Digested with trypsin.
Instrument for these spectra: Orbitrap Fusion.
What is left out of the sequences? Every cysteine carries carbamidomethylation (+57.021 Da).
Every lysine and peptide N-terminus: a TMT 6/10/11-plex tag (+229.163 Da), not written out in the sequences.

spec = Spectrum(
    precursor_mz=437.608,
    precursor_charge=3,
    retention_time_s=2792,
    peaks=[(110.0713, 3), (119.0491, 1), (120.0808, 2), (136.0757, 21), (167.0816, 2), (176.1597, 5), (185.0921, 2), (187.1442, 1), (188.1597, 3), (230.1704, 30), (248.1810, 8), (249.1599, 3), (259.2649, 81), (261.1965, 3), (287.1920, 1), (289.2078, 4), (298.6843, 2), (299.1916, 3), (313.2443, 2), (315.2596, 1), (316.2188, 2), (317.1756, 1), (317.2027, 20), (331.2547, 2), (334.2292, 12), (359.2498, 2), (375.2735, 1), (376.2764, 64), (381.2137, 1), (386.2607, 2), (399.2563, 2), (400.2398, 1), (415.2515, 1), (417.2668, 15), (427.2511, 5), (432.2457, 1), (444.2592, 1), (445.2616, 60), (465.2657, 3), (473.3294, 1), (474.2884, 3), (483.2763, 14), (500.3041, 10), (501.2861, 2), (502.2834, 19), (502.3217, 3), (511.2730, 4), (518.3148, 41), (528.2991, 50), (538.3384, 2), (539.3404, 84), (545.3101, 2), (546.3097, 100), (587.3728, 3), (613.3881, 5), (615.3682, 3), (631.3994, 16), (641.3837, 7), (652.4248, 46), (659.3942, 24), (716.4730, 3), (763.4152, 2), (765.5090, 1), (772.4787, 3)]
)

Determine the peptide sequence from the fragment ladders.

Precursor record: m/z 437.608 | charge 3+ | neutral mass 1309.802 Da.

Series: y; read from: C-terminus; start: water plus a proton (19.018):
y1 376.2764: +357.2586 = K(+229.16)
y2 539.3404: +163.0640 = Y
y3 652.4248: +113.0844 = L/I
y4 765.5090: +113.0842 = L/I
Going from the last y ion to the whole peptide (MH+): 545.30 = a mass that would fit C(+57.02) + R, after taking off the terminal +229.16

The b series goes from the N-terminus, and its starting value is a proton (1.007):
b1 317.2027: +316.1954 = S with the terminal +229.16
b2 445.2616: +128.0589 = Q
b3 546.3097: +101.0481 = T
b4 659.3942: +113.0845 = L/I
b5 772.4787: +113.0845 = L/I
Between the last b ion and the whole peptide (MH+ - H2O): 520.32 = a mass that would fit K(+229.16) + Y

Result: SQTILYK, 1309.801 Da (calculated). These steps cannot tell L from I.

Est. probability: 99%
Peak identities: 376.28 y1; 539.34 y2; 652.42 y3; 765.51 y4; 317.20 b1; 445.26 b2; 546.31 b3; 659.39 b4; 772.48 b5; 359.25 y1-NH3; 427.25 b2-H2O; 528.30 b3-H2O; 641.38 b4-H2O; 289.21 a1; 417.27 a2; 518.31 a3; 631.40 a4; 136.08 immonium Y; 230.17 cleaved tag